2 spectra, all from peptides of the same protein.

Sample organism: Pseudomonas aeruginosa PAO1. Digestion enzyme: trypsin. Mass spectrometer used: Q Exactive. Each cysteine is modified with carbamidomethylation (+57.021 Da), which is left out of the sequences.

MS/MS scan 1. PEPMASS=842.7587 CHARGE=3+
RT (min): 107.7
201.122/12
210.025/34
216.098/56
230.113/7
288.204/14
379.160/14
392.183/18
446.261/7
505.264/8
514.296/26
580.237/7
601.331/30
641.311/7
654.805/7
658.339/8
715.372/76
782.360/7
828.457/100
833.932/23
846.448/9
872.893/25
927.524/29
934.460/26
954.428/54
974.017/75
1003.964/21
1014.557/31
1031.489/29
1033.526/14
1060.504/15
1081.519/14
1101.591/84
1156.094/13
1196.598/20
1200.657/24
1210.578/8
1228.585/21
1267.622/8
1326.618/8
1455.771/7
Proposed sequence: TNYSNPPTHGASVVSSVLNSPELR
Confidence: 0.99
Explained peaks:
- 216.10: b2
- 288.20: y2
- 379.16: b3
- 514.30: y4
- 580.24: b5
- 601.33: y5
- 654.81: b13-H2O++
- 715.37: y6
- 828.46: y7
- 927.52: y8
- 974.02: y19++
- 1014.56: y9
- 1101.59: y10
- 1156.09: y22++
- 1200.66: y11
- 1326.62: b13

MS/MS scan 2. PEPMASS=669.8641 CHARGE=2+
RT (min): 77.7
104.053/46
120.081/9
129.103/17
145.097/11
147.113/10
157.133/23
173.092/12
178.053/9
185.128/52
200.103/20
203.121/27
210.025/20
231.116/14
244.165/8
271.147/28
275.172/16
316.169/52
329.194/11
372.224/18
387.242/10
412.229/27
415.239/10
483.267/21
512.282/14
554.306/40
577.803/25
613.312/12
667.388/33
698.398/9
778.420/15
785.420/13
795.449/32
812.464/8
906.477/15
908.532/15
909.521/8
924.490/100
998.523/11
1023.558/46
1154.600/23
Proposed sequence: LAMVEQLAAHGAK
Confidence: 0.99
Explained peaks:
- 104.05: imm M
- 129.10: y1-H2O
- 147.11: y1
- 157.13: a2
- 185.13: b2
- 203.12: int(MV-CO)
- 231.12: int(MV)
- 275.17: y3
- 316.17: b3
- 387.24: a4
- 412.23: y4
- 415.24: b4
- 483.27: y5
- 512.28: y10++
- 554.31: y6
- 577.80: y11++
- 667.39: y7
- 778.42: y8-NH3
- 785.42: b7
- 795.45: y8
- 906.48: y9-H2O
- 924.49: y9
- 1023.56: y10
- 1154.60: y11

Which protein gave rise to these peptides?
Aspartate aminotransferase (aspC, P72173).

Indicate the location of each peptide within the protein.
TNYSNPPTHGASVVSSVLNSPELR (283-306), LAMVEQLAAHGAK (325-337).

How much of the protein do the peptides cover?
The coverage comes to 37 of 398 residues, or 9%.